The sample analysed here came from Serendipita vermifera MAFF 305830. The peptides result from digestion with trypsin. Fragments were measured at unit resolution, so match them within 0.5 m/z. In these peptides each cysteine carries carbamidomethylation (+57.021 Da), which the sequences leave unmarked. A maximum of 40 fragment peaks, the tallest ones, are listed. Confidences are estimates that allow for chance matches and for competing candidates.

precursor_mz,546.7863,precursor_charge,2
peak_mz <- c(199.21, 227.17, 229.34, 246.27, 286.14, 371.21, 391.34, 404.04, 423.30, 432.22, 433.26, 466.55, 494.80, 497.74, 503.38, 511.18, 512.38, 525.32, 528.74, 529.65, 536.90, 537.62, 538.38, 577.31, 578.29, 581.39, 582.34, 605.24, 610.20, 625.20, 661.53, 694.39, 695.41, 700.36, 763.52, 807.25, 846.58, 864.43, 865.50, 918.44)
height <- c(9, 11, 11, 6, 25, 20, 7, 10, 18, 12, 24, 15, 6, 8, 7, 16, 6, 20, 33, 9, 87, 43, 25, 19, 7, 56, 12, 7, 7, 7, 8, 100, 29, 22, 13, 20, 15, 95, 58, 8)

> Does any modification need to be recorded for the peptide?
No, there is none to report.

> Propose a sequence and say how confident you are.
1) VEGLLDYQR (near certain)

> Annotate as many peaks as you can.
[(229.34, "b2"), (286.14, "b3"), (537.62, "precursor-H2O 2+"), (581.39, "y4"), (582.34, "y4 iso1"), (694.39, "y5"), (695.41, "y5 iso1"), (807.25, "y6"), (864.43, "y7"), (865.50, "y7 iso1"), (918.44, "b8")]

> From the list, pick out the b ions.
b2, b3 and b8.

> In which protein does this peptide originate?
mitochondrial processing peptidase (M408DRAFT_18639, A0A0C3ALG3), residues 453 to 461 (shared; other genes: 1).